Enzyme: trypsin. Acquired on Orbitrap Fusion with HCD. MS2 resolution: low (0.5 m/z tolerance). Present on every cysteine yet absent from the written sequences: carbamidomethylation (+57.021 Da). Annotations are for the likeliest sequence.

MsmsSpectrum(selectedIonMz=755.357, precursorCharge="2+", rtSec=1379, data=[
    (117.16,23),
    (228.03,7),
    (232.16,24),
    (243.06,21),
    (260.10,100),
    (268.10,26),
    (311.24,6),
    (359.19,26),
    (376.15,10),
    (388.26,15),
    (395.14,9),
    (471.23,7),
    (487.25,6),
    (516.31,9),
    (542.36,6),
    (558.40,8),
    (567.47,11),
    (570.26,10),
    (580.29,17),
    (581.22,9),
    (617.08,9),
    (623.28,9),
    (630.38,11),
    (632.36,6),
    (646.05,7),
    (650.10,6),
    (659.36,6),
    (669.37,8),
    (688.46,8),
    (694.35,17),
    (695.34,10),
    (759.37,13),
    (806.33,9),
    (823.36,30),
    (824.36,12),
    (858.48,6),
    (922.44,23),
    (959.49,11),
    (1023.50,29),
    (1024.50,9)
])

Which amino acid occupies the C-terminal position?
Lysine (K).

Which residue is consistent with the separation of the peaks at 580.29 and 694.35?
The spacing comes out at 114.06. That corresponds to asparagine (N), residue mass 114.04.

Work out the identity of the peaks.
232.16,a2
243.06,b2-NH3
260.10,b2
359.19,b3
395.14,y3
487.25,b4
567.47,y10-H2O^2
570.26,b5-H2O
580.29,y5
659.36,a6
669.37,b6-H2O
694.35,y6
695.34,y6 M+1
806.33,y7-NH3
823.36,y7
824.36,y7 M+1
922.44,y8
959.49,a9
1023.50,y9
1024.50,y9 M+1

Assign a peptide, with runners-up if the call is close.
VCVQTVENGQM(ox)TK
Assignment confidence: very strong

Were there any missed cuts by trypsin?
Count: 0.

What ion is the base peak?
The signal at m/z 260.10 is annotated b2: the first 2 residues (VC), charge 1+.